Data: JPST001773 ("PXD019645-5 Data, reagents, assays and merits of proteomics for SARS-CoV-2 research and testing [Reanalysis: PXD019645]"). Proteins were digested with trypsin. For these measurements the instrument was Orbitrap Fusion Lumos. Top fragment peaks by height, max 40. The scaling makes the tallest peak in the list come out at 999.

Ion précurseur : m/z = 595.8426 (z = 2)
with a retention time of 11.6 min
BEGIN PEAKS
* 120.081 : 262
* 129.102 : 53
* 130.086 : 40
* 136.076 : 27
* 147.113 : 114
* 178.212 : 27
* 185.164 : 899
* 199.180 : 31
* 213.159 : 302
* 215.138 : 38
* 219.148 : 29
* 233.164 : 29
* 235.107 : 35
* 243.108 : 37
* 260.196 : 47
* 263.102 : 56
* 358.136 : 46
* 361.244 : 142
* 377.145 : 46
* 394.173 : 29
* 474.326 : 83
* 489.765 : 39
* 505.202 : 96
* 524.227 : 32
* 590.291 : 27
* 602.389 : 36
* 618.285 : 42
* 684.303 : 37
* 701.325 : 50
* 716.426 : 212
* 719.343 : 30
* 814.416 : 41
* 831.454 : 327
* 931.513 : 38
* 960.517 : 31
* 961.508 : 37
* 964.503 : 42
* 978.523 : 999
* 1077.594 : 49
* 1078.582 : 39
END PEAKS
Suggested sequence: LVFDNQLTIK
Posterior probability: 0.99
Modifications: none; Elemental formula: C55H91N13O16; Calculated mass: 1189.6707 Da; Mass error: -0.0 ppm; Intensity explained: 87%; Bond coverage: 9 of 9; Stretches of unproven order: none
Annotation:
BEGIN PEAKS
* 120.081 : 262 = imm F
* 129.102 : 53 = y1-H2O
* 130.086 : 40 = y1-NH3
* 136.076 : 27 = unassigned
* 147.113 : 114 = y1
* 178.212 : 27 = unassigned
* 185.164 : 899 = a2
* 199.180 : 31 = unassigned
* 213.159 : 302 = b2
* 215.138 : 38 = LT internal
* 219.148 : 29 = unassigned
* 233.164 : 29 = unassigned
* 235.107 : 35 = FD-CO internal
* 243.108 : 37 = NQ internal
* 260.196 : 47 = y2
* 263.102 : 56 = FD internal
* 358.136 : 46 = DNQ internal
* 361.244 : 142 = y3
* 377.145 : 46 = FDN internal
* 394.173 : 29 = unassigned
* 474.326 : 83 = y4
* 489.765 : 39 = y8(2+)
* 505.202 : 96 = FDNQ internal
* 524.227 : 32 = unassigned
* 590.291 : 27 = unassigned
* 602.389 : 36 = y5
* 618.285 : 42 = unassigned
* 684.303 : 37 = unassigned
* 701.325 : 50 = unassigned
* 716.426 : 212 = y6
* 719.343 : 30 = unassigned
* 814.416 : 41 = unassigned
* 831.454 : 327 = y7
* 931.513 : 38 = unassigned
* 960.517 : 31 = y8-H2O
* 961.508 : 37 = unassigned
* 964.503 : 42 = unassigned
* 978.523 : 999 = y8
* 1077.594 : 49 = y9
* 1078.582 : 39 = unassigned
END PEAKS